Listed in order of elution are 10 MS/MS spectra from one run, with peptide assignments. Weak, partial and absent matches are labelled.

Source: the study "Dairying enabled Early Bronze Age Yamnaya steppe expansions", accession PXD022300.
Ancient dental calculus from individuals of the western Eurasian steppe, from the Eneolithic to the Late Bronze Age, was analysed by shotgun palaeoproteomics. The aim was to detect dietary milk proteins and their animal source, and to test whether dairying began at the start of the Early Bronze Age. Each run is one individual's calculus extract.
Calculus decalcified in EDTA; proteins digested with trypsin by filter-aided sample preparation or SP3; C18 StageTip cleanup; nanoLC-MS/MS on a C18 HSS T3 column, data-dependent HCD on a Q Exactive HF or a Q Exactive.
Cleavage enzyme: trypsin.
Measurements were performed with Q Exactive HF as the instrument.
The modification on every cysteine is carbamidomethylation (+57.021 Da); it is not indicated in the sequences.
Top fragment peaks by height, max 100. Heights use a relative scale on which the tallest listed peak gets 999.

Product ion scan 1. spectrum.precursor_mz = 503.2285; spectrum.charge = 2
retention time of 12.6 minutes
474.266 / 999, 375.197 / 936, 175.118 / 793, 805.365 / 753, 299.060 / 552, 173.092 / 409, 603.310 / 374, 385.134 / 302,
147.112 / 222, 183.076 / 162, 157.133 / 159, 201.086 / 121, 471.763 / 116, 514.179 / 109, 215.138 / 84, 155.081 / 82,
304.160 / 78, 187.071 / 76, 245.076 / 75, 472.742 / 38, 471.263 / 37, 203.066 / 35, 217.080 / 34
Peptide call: EASDEVAER
Posterior probability: 95%
PTMs: none; Monoisotopic mass: 1004.4411 Da; Backbone bonds with an ion: 6 of 8
Assigned peaks:
- a2, 173.092
- y1, 175.118
- b2-H2O, 183.076
- b2, 201.086
- internal-SD, 203.066
- internal-DE-CO, 217.080
- internal-DE, 245.076
- y2, 304.160
- y3, 375.197
- b4-H2O, 385.134
- y4, 474.266
- b5-H2O, 514.179
- y5, 603.310
- y7, 805.365

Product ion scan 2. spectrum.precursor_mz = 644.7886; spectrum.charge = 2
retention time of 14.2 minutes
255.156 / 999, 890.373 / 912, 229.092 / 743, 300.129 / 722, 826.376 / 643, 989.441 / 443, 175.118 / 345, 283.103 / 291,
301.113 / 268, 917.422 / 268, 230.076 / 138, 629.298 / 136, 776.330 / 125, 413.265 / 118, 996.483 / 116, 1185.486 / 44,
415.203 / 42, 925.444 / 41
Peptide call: unidentified

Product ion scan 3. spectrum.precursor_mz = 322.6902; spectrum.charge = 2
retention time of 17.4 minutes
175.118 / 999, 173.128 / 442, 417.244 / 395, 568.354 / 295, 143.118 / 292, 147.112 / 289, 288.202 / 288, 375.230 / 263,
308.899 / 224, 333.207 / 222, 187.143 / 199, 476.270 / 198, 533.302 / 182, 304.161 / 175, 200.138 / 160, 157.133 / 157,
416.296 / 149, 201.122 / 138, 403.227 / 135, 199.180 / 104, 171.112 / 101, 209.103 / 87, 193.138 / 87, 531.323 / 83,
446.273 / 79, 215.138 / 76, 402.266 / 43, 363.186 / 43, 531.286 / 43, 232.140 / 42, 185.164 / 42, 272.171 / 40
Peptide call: no confident match

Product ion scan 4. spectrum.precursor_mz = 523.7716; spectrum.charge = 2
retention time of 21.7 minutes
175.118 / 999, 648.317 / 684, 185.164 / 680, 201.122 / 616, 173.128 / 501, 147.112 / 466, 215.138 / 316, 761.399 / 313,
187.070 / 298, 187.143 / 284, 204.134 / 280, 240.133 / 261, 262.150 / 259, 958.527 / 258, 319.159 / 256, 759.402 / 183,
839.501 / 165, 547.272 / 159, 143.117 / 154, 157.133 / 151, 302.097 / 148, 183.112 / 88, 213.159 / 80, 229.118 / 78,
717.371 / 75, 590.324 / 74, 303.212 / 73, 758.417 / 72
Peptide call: EGVITVEDGK
Posterior probability: 95%
PTMs: none; Monoisotopic mass: 1045.5292 Da; Backbone bonds with an ion: 7 of 9
Assigned peaks:
- y1, 147.112
- b2, 187.070
- y2, 204.134
- internal-EDG, 302.097
- y3, 319.159
- y5, 547.272
- y6, 648.317
- y7, 761.399

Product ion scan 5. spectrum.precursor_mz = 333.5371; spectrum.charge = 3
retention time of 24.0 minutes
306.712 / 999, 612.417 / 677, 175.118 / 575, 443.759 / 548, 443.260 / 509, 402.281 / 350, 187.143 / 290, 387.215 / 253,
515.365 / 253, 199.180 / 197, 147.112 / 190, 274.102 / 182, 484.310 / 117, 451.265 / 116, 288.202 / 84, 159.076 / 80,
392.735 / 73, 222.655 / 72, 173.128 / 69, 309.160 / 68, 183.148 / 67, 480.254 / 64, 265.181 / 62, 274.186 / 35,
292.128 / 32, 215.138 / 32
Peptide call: ITGDPLKVR
Posterior probability: 98%
PTMs: none; Monoisotopic mass: 997.5920 Da; Backbone bonds with an ion: 7 of 8
Assigned peaks:
- internal-TG, 159.076
- y1, 175.118
- a2, 187.143
- b2, 215.138
- internal-TGD, 274.102
- y2, 274.186
- y5++, 306.712
- y7++, 392.735
- y3, 402.281
- y8++, 443.260
- y8++ isotope, 443.759
- y4, 515.365
- y5, 612.417

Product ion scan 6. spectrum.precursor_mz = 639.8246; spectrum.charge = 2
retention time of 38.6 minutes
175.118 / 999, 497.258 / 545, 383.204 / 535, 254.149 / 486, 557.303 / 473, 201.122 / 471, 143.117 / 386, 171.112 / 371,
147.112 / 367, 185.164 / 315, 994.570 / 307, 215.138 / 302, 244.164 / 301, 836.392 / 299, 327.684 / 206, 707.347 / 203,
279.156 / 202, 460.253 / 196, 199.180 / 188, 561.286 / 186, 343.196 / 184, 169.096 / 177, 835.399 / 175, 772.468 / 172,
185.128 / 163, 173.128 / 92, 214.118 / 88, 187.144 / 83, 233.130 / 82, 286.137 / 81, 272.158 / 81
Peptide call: unknown

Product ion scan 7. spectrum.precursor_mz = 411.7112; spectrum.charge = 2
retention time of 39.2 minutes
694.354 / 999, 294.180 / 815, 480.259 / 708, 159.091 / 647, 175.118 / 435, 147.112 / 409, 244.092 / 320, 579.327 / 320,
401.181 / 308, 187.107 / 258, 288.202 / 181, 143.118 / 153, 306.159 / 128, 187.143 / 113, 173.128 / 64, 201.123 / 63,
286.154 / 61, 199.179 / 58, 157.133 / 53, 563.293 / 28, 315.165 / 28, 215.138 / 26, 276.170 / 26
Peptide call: GADVWFK
Posterior probability: 90%
PTMs: none; Monoisotopic mass: 821.4072 Da; Backbone bonds with an ion: 5 of 6
Assigned peaks:
- y1, 147.112
- imm(W), 159.091
- b3, 244.092
- y2-H2O, 276.170
- internal-VW, 286.154
- y2, 294.180
- internal-DVW, 401.181
- y3, 480.259
- y4, 579.327
- y5, 694.354

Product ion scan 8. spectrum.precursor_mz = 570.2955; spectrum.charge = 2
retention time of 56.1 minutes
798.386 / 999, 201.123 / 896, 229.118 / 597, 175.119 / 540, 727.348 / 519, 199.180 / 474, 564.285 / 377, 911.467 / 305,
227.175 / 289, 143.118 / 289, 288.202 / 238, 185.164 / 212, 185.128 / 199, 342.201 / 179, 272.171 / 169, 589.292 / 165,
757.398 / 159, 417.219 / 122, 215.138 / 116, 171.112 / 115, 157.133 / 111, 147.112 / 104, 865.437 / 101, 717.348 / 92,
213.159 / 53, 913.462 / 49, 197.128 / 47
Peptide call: DLIAYFGQGR
Posterior probability: 95%
PTMs: none; Monoisotopic mass: 1138.5771 Da; Backbone bonds with an ion: 6 of 9
Assigned peaks:
- internal-IA-CO, 157.133
- y1, 175.119
- internal-IA, 185.128
- internal-LI-CO, 199.180
- a2, 201.123
- internal-LI, 227.175
- b2, 229.118
- b3, 342.201
- y4, 417.219
- y5, 564.285
- y6, 727.348
- y7, 798.386
- y8, 911.467

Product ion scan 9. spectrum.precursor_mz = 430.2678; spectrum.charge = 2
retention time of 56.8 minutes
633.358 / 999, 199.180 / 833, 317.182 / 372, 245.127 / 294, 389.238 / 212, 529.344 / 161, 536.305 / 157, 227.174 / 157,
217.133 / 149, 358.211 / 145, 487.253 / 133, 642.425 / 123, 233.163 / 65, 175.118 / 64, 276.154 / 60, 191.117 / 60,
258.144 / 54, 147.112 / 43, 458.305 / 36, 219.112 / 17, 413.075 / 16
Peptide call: LIPFLEK
Posterior probability: 90%
PTMs: none; Monoisotopic mass: 858.5215 Da; Backbone bonds with an ion: 5 of 6
Assigned peaks:
- y1, 147.112
- a2, 199.180
- internal-PF-CO, 217.133
- b2, 227.174
- internal-PF, 245.127
- y2-H2O, 258.144
- y2, 276.154
- y5++, 317.182
- internal-IPF, 358.211
- y3, 389.238
- internal-PFLE, 487.253
- y4, 536.305
- y5, 633.358

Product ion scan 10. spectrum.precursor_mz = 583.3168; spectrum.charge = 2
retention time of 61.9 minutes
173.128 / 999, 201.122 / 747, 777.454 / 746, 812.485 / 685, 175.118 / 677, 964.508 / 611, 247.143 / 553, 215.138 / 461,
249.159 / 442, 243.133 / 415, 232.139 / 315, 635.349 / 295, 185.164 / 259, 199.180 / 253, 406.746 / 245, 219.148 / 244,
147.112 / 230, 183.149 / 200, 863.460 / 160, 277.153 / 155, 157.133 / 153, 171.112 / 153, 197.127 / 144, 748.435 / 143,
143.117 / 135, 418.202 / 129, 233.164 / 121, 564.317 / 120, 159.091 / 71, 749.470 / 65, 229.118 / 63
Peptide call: unidentified